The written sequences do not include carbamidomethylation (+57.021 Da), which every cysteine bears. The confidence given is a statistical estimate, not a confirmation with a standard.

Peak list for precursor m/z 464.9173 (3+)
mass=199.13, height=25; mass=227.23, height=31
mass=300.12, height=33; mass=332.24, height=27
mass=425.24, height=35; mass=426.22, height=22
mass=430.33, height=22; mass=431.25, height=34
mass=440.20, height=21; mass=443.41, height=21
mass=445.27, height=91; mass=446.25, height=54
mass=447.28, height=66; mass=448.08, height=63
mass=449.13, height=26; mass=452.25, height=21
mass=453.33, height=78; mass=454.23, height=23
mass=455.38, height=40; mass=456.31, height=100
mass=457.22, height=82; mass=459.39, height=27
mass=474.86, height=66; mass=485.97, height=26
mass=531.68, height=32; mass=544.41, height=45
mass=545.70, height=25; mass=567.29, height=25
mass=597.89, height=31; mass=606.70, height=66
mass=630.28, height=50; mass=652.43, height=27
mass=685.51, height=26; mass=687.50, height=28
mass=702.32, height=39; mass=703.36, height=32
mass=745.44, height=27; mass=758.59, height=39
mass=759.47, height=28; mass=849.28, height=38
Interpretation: KDEISEFVIANK (99%)
PTMs: none
Molecular formula: C62H101N15O21
Calculated mass: 1391.7296 Da
Mass error: +0.3 ppm
Share of listed intensity explained: 23%
Bond coverage: 5 of 11
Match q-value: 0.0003
Protein match: protein disulfide-isomerase (KP509_28G042400, A0A8T2RDR5)
Taxon: Ceratopteris richardii
Neutral mass: 1391.730 Da
Order not shown by the fragments: K1-E6, N11-K12
Peak annotations:
- 332.24: y3
- 445.27: y4
- 544.41: y5
- 702.32: b6
- 425.24: b7^2+
- 474.86: b8^2+
- 531.68: b9^2+
- 567.29: b10^2+

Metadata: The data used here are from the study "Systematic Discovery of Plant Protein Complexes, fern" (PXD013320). The biological source of the sample is Ceratopteris richardii. Recorded for this sample: run type: fraction series; material: frond extract; extract: native extract, size exclusion chromatography. The protein sample was treated with trypsin for digestion. What were the spectra measured on? Orbitrap Fusion. Fragment m/z values are accurate only to about 0.5.